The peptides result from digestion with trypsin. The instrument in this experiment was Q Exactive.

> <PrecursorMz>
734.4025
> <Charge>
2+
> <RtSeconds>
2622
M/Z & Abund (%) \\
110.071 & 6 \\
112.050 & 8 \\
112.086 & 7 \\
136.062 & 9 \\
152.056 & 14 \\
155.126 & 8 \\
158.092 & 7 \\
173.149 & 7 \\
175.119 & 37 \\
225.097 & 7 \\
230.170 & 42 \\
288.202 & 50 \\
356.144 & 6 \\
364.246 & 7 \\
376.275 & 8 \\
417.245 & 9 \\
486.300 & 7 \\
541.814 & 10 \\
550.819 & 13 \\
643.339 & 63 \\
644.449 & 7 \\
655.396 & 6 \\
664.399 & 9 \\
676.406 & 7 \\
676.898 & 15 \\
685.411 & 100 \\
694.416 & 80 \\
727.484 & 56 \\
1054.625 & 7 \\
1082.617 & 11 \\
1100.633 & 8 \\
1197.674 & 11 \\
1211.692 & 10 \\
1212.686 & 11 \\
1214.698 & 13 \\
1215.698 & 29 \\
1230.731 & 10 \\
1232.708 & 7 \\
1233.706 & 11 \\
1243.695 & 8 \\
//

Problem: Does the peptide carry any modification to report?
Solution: Yes, the peptide carries a TMT 6/10/11-plex tag on the N-terminus, a TMT 6/10/11-plex tag on K2 and phosphorylation on T3.

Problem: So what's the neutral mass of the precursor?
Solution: Take the m/z, subtract 1.00728, multiply what remains by 2, and you get 1466.790 Da.

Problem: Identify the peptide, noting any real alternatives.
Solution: [+229.1629]-GK[+229.1629]T[+79.9663]PEEIR 0.99

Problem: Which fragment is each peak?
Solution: y1 = 175.119, y2 = 288.202, y3 = 417.245, y5 = 643.339, b2 = 644.449, y1-NH3 = 158.092, b3-H3PO4 = 727.484, b6-H3PO4 = 1082.617, b6-H3PO4++ = 541.814, precursor-H3PO4++ = 685.411, internal PEE = 356.144, imm. R-NH3 = 112.086, tag ion = 230.170

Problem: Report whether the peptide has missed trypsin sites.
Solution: n = 1; after K2.